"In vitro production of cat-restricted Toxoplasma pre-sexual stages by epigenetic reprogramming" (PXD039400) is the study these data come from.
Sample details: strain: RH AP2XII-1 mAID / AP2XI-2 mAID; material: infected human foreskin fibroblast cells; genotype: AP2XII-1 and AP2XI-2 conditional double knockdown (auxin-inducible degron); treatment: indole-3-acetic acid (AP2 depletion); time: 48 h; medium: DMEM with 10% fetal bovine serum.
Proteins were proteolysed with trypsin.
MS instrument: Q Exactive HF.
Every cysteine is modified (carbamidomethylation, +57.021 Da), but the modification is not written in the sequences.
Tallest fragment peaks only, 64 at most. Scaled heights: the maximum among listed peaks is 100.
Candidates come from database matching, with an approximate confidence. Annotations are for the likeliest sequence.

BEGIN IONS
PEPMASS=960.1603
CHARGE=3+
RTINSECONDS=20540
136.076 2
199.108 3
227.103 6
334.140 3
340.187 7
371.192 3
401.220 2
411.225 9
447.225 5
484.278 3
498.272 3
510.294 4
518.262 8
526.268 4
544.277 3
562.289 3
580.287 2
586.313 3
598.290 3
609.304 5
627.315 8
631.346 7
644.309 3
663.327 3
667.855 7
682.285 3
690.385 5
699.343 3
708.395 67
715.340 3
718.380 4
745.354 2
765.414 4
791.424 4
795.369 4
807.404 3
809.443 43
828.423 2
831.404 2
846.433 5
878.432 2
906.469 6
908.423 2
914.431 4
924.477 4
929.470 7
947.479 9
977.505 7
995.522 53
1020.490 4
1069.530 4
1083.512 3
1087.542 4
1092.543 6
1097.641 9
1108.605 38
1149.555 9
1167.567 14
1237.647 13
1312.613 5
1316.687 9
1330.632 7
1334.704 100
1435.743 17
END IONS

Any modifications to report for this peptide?
No, there is none to report.

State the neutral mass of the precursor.
Take the m/z, subtract 1.00728, multiply what remains by 3, and you get 2877.459 Da.

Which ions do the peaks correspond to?
Y immonium (136.076), int TP (199.108), int PE (227.103), int FDA (334.140), int PEL (340.187), int LWT (401.220), y3 (411.225), b4 (447.225), int LWTP (498.272), y4 (510.294), b5 (518.262), int PELW (526.268), int PTVYT (562.289), int PELWT (627.315), b6 (631.346), y11 2+ (667.855), y6-H2O (690.385), y6 (708.395), b7 (718.380), y7-H2O (791.424), y7 (809.443), b8-H2O (828.423), b8 (846.433), b9-H2O (929.470), b9 (947.479), y8-H2O (977.505), y8 (995.522), b10-H2O (1092.543), y9 (1108.605), b11-H2O (1149.555), b11 (1167.567), y10 (1237.647), b12-H2O (1312.613), y11-H2O (1316.687), b12 (1330.632), y11 (1334.704), y12 (1435.743)

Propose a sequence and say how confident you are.
ALFDALSQTYGYLTPELWTPTVYTK
Conf.: 0.99

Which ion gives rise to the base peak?
Assignment for m/z 1334.704: y11, i.e. the last 11 residues (PELWTPTVYTK), charge 1+.